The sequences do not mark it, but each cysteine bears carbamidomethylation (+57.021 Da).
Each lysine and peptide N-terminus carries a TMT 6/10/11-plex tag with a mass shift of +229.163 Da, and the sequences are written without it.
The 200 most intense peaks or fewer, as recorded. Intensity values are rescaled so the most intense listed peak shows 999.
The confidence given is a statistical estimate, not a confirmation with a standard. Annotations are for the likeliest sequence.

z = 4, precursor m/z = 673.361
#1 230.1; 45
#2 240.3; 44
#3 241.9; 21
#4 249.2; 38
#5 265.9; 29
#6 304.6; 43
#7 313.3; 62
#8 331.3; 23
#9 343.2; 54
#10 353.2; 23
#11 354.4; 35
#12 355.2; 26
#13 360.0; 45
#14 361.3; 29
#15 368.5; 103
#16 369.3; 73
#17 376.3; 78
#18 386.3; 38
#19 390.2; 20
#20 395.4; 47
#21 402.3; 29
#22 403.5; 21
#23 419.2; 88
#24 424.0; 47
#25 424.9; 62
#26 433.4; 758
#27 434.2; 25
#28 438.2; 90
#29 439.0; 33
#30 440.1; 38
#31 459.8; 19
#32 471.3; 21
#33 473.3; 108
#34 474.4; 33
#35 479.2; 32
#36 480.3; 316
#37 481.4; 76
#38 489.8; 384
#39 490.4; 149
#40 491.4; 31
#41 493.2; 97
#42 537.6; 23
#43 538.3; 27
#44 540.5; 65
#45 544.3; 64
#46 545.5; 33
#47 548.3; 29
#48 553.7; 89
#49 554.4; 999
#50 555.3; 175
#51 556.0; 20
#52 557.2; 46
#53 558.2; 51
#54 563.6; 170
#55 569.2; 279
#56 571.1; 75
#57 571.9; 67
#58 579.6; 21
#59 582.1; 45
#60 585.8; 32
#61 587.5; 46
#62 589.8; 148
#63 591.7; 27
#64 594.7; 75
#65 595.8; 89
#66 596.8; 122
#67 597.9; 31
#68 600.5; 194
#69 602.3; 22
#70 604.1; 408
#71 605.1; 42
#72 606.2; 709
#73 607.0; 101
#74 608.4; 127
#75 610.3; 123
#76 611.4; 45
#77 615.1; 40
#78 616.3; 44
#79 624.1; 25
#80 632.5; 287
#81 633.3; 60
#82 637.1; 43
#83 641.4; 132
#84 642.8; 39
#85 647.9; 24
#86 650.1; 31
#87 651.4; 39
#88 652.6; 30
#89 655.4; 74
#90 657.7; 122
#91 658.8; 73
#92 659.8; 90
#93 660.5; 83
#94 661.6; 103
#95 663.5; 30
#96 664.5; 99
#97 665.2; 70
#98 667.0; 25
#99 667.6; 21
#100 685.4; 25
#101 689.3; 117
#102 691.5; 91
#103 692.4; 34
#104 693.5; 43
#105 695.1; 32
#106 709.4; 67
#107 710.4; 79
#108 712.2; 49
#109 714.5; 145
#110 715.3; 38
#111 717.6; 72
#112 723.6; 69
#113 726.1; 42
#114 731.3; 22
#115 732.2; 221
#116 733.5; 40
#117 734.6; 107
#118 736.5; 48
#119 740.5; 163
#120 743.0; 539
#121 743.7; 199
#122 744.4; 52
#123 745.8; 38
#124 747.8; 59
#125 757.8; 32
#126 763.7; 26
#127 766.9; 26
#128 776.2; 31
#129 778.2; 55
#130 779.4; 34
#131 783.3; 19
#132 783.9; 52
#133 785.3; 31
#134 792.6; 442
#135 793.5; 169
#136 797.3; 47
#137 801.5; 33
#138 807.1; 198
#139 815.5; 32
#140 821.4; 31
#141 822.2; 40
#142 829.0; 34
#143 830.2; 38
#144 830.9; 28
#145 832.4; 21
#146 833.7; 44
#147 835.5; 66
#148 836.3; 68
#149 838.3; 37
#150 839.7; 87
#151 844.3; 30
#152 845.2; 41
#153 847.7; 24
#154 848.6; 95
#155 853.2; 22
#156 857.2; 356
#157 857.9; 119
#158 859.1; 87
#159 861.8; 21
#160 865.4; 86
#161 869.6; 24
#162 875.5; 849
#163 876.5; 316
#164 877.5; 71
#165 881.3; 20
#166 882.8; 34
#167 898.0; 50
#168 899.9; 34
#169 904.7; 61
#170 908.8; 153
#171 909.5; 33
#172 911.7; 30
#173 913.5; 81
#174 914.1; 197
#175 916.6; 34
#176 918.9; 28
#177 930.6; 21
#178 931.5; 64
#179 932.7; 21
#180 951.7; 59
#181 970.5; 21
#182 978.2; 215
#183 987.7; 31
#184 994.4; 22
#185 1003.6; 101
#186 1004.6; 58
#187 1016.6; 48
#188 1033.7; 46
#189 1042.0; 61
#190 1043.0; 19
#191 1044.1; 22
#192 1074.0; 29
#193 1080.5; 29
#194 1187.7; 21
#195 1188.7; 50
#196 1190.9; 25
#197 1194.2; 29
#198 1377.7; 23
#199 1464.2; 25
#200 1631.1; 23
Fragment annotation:
ion	m/z
y3	402.3
y4	473.3
y5	544.3
y6	691.5
y8	875.5
y8^2	438.2
y9	1003.6
y12^2	657.7
y13^2	714.5
y14^2	743.0
y15^2	792.6
y16^2	857.2
y17^2	913.5
y18^2	978.2
b1	343.2
b2	480.3
b3	608.4
b4	736.5
b5	865.4
b5^2	433.4
b6^2	489.8
b7^2	554.4
b8^2	604.1
b9^2	632.5
b13^3	563.6
b14^2	908.8
b14^3	606.2
b21^3	839.7
y4 iso1	474.4
b2 iso1	481.4
y6 iso1	692.4
y8 iso1	876.5
y9 iso1	1004.6
Rank 1: IHQQELEVGISSHQPSFAALNR (confident)
Protein match: Utrophin (UTRN, P46939) | Observed mass: 2689.415 Da | Stretches of unproven order: S11-H13, P15-S16, L20-N21

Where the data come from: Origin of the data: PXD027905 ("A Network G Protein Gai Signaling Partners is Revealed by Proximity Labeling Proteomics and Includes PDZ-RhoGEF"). Material from Homo sapiens was analysed. Cleaved with trypsin. Note that the data were acquired on Orbitrap Fusion with CID fragmentation. MS2 resolution: low (0.5 m/z tolerance).